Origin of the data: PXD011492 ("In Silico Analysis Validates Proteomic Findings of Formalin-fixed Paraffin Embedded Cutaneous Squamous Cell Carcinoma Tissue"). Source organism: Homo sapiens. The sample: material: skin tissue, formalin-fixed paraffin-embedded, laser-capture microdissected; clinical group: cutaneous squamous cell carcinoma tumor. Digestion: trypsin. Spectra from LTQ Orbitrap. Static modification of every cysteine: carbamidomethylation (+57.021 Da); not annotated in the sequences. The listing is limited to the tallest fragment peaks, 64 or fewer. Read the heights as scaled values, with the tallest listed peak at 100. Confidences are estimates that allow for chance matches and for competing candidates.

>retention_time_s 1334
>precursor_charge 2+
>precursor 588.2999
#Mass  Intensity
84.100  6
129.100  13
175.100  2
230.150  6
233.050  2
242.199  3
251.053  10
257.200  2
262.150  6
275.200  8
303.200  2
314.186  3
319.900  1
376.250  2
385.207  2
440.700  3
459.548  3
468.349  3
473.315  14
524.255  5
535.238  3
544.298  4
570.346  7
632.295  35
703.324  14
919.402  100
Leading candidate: KKSEAPSGESR
Confidence in the match: 99%
Other candidates: none
Modified residues: none
Chemical formula: C47H82N16O19
Calculated mass: 1174.5942 Da
Backbone bonds with an ion: 6 of 10
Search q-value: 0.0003
Stretches of unproven order: S3-E4, S7-E9, S10-R11
Peaks accounted for:
m/z 257.200: b2
m/z 262.150: y2
m/z 524.255: y10 2+
m/z 535.238: y5
m/z 544.298: b5
m/z 632.295: y6
m/z 703.324: y7
m/z 919.402: y9